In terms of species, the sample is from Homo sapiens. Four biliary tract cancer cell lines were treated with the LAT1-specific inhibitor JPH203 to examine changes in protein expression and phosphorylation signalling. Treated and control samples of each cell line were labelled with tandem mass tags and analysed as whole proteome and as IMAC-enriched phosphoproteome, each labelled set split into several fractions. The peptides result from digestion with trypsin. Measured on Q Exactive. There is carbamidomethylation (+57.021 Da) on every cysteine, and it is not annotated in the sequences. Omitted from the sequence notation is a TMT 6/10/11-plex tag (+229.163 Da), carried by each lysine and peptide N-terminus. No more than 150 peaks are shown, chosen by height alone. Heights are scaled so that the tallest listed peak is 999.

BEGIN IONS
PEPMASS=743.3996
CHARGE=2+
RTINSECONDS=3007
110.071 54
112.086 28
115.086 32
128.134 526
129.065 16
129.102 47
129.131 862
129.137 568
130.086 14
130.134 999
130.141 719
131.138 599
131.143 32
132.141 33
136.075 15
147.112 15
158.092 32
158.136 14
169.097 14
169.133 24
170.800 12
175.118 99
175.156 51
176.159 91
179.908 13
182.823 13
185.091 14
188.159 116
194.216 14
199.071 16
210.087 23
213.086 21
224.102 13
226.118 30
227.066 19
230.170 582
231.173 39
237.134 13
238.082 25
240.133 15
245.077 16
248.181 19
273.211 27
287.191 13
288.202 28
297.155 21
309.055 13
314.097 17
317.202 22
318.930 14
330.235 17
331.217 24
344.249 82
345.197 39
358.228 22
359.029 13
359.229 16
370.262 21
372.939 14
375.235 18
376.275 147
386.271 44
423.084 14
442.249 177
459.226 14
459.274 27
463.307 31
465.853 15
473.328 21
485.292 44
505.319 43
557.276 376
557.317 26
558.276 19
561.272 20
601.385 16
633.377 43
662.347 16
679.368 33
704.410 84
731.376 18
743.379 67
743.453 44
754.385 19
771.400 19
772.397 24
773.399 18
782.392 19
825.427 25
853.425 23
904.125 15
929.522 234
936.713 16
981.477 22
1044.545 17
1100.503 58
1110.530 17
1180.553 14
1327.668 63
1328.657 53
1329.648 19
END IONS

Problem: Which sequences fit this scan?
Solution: PDDPQAQEK [0.99]

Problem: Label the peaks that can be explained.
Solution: 376.275 -> y1, 505.319 -> y2, 633.377 -> y3, 704.410 -> y4, 929.522 -> y6, 1044.545 -> y7, 442.249 -> b2, 557.276 -> b3, 782.392 -> b5, 853.425 -> b6, 981.477 -> b7, 1110.530 -> b8, 825.427 -> a6, 297.155 -> PQA internal, 230.170 -> intact tag, 128.134 -> tag reporter, 129.131 -> tag reporter, 129.137 -> tag reporter, 130.134 -> tag reporter, 130.141 -> tag reporter, 131.138 -> tag reporter, 131.143 -> tag reporter, 132.141 -> tag reporter+i, 231.173 -> intact tag+i, 558.276 -> b3+i

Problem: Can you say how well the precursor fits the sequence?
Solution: Using the theoretical m/z of 743.4011, one obtains an error of -2.0 ppm.

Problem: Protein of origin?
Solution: DnaJ homolog subfamily B member 11 (DNAJB11, Q9UBS4), residues 58 to 66.